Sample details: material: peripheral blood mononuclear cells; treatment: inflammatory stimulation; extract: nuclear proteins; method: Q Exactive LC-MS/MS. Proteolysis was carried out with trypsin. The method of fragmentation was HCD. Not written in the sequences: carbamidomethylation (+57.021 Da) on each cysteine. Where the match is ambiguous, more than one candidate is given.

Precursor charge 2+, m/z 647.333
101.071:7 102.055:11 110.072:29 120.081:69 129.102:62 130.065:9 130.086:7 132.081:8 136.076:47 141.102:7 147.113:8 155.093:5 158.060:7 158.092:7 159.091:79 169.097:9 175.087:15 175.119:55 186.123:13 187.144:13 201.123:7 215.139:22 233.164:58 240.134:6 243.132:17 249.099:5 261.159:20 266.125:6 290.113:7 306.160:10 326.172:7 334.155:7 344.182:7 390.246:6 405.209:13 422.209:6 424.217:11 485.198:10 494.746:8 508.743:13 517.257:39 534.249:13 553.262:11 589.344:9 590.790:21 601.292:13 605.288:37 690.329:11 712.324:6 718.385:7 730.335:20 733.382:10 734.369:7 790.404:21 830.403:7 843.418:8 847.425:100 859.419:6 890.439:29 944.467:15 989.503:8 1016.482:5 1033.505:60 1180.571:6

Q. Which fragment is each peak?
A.
y1 +R 175.119
y3 +TE 405.209
y4 +E 534.249
y5 +A 605.288
y6 +K 733.382
y7 +G 790.404
y8 +G 847.425
y8^2 424.217
y9 +W 1033.505
y9^2 517.257
y10 +F 1180.571
y10^2 590.790
b2 +IF 261.159
y1-NH3 158.092
y8-NH3 830.403
y9-NH3 1016.482
y9-NH3^2 508.743
a2 233.164
GK internal 186.123
FW-CO internal 306.160
FW internal 334.155
imm(E) 102.055
imm(F) 120.081
imm(W) 159.091

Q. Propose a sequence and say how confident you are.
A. IFWGGKAETER
Match confidence: confident

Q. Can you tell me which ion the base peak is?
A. The ion at m/z 847.425 is y8, corresponding to the last 8 residues (GGKAETER), charge 1+.

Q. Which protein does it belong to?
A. Voltage-gated potassium channel subunit beta-2 (KCNAB2, Q13303), residues 119 to 129.

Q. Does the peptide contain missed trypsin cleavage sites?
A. Cleavage was missed after K6, for a total of 1.

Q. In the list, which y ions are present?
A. y1, y3, y4, y5, y6, y7, y8, y9 and y10.